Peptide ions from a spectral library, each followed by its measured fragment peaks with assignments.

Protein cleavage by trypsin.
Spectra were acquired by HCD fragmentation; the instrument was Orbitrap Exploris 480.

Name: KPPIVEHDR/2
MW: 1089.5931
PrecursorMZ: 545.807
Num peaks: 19
129.103 30
175.121 17 y1
176.720 8
226.156 15 b2
331.201 20
339.448 8
348.273 9
375.976 8
433.236 16 y7++
481.758 100 y8++
501.275 8
537.286 11 prec-NH3++
567.076 9
634.315 9
655.321 19 y5
703.391 9
768.396 12 y6
865.456 78 y7
962.512 18 y8
Conf.: firm

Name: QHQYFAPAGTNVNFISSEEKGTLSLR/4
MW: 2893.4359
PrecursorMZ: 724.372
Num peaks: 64
101.072 11 a1
120.082 41 immonium F
129.103 20
141.103 19 int AP-CO
169.098 19 int AP
175.120 11 y1
214.120 8 int NV
226.120 13 int PAG
249.100 9 b2-NH3
262.119 10 int NF
266.126 16 b2
301.116 16
338.665 12
374.185 12
377.160 13 b3-NH3
388.183 8 b6++
394.186 11 b3
430.159 30
436.709 9 b7++
441.212 9 int PAGTN
529.227 13
539.234 9 b4-H2O
540.211 16
557.250 19 b4
603.824 27 y11++
644.375 28
646.393 32 y6
647.413 10
660.368 28 y12++
686.305 12 b5-H2O
687.293 22 b5-NH3
701.373 22
704.322 26 b5
707.376 44 y20+++
733.899 32 y13++
757.345 23 b6-H2O
758.333 32 b6-NH3
773.420 29
774.501 11
775.355 88 b6
782.407 10 y14-NH3++
790.922 72 y14++
840.456 24 y15++
897.481 25 y16++
903.536 12 y8
920.490 100
948.004 11 y17++
967.498 13
968.011 20 y18-NH3++
976.515 37 y18++
1003.527 14 y19-NH3++
1012.032 18 y19++
1012.534 25 y19++ 13C
1019.559 39
1051.560 14 y20-H2O++
1052.054 22 y20-NH3++
1060.568 27 y20++
1119.611 13 y10
1148.603 26
1206.644 53 y11
1319.731 16 y12
1320.715 10
1580.868 9
1581.825 9
Conf.: firm

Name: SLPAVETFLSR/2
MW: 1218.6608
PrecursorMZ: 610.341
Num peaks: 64
101.006 25
101.072 5
104.983 6
110.072 7
120.081 81 immonium F
129.103 19
132.979 7
136.076 11
141.104 9
150.989 10
169.098 17
173.129 39 a2
175.073 7
175.120 12 y1
199.182 7
201.124 26 b2
204.135 5
221.076 10
283.059 100
285.055 34
289.140 8
317.136 7
330.179 8
371.232 7
375.236 22 y3
401.068 16
403.065 10
485.309 16
488.270 8
490.266 17
510.284 29 y9++
522.310 5 y4
561.806 5
591.312 75
601.342 6 prec-H2O++
618.337 5
623.354 9 y5
648.378 6
687.381 5
693.709 8
704.398 75
705.401 82
716.369 6
735.403 16
752.398 17 y6
753.416 5
759.360 7
817.482 66
818.486 78
848.487 5
851.469 20 y7
887.503 8
905.515 17
922.497 15 y8
927.001 5
1018.597 9
1019.563 23 y9
1067.554 8
1068.572 17
1069.558 13
1070.531 5
1071.473 12
1072.476 17
1100.537 15
Conf.: firm

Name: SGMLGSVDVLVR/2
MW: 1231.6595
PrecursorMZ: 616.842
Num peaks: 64
102.056 9
104.053 61 immonium M
110.072 13
120.081 80
129.103 35
130.087 8
136.077 14
143.119 9
147.114 18
157.135 19
159.094 8
171.116 9
175.119 14 y1
185.166 9
199.182 13
200.142 14
201.124 7
217.138 13
217.824 6
219.150 65
228.135 16
229.120 8
231.081 8
242.152 11
243.135 8
245.133 38
247.146 21
258.113 6
260.198 30
276.103 32 b3
276.168 28
285.159 13
338.206 7
344.127 7
358.218 52
362.174 22
373.283 22
443.307 7
448.260 7
471.304 11
486.343 13 y4
555.366 14
601.366 17 y5
646.342 19
649.371 14
710.936 9
728.352 9
759.427 23
768.553 8
775.972 8
782.424 22
783.412 11
787.471 18 y7
826.506 7
832.973 27
834.489 13
844.497 100 y8
850.504 10
872.514 14
957.579 30 y9
987.536 67
1005.574 13
1006.568 21
1086.610 8
Conf.: firm